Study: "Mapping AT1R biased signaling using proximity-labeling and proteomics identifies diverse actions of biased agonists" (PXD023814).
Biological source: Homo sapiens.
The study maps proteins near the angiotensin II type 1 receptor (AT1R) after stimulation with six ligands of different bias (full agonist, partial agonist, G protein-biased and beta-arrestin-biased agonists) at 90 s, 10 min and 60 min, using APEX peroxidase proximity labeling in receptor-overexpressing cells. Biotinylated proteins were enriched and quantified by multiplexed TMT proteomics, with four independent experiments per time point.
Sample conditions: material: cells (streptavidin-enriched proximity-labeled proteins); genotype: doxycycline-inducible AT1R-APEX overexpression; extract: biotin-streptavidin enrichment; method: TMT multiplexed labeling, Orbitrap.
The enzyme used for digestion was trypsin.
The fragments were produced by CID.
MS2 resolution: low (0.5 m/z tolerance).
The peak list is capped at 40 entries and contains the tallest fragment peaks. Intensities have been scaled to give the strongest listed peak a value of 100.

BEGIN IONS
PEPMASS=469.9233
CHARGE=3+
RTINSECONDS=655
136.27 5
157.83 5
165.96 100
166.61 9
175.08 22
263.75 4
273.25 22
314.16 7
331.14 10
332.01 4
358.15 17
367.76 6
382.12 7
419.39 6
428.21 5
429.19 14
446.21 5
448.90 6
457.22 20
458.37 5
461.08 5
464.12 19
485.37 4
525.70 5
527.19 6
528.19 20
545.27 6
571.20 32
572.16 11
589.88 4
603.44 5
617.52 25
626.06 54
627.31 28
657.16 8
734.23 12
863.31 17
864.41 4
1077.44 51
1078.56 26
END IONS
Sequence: [+229.1629]-QVNYEVDRR
Est. probability: 99%
Other possibilities: none found
Modifications: a TMT 6/10/11-plex tag on the N-terminus; Formula: C57[13C]4H99N18[15N]O19; Mass error: +0.8 ppm; Explained intensity: 77%; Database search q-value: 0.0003; Measured neutral mass: 1406.748 Da
Fragment ions:
175.08 → y1
331.14 → y2
165.96 → y2 2+
446.21 → y3
545.27 → y4
273.25 → y4 2+
419.39 → y6 2+
525.70 → y8 2+
358.15 → b1
457.22 → b2
571.20 → b3
734.23 → b4
367.76 → b4 2+
863.31 → b5
1077.44 → b7
617.52 → b8 2+
314.16 → y2-NH3
428.21 → y3-H2O
527.19 → y4-H2O
528.19 → y4-NH3
657.16 → y5-NH3
429.19 → a2 or y3-NH3
464.12 → parent-H2O 3+
458.37 → b2 isotope
572.16 → b3 isotope
864.41 → b5 isotope
1078.56 → b7 isotope